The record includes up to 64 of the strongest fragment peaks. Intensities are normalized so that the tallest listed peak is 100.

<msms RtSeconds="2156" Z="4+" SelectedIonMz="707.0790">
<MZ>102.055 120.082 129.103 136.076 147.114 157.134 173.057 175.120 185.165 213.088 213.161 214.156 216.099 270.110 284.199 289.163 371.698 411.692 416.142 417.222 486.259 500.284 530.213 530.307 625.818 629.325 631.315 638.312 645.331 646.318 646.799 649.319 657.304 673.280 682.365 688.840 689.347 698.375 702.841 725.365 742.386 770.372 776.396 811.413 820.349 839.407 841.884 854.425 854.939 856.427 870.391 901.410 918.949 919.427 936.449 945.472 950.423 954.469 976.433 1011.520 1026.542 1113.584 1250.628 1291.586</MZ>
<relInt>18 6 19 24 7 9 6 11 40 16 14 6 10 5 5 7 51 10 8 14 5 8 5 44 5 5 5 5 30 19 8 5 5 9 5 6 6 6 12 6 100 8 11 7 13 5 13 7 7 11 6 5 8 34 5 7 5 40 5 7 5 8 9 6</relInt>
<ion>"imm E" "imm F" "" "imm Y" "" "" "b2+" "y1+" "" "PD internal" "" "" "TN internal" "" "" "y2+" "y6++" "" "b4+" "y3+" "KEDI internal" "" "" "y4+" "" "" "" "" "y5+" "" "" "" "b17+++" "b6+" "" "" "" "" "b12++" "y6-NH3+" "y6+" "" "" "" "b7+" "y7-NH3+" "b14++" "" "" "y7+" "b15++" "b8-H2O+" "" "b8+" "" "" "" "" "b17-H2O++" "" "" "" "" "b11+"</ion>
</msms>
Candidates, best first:
1) DGNEKEFVKEDIYDGETNPDLQNR | 0.99
PTMs: none | Precursor mass error: +2.9 ppm | Matched intensity: 59% | Bond coverage: 16 of 23 | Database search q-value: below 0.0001 | Stretches of unproven order: D1-G2, N3-E4, K5-E6, K9-D11, Y13-D14, E16-T17

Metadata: Species of origin: Saccharomyces cerevisiae. Sample conditions: material: mitochondria; genotype: wild type; method: Orbitrap Exploris 480, DDA positive mode. Peptides were produced with trypsin as the protease. Fragmentation = HCD.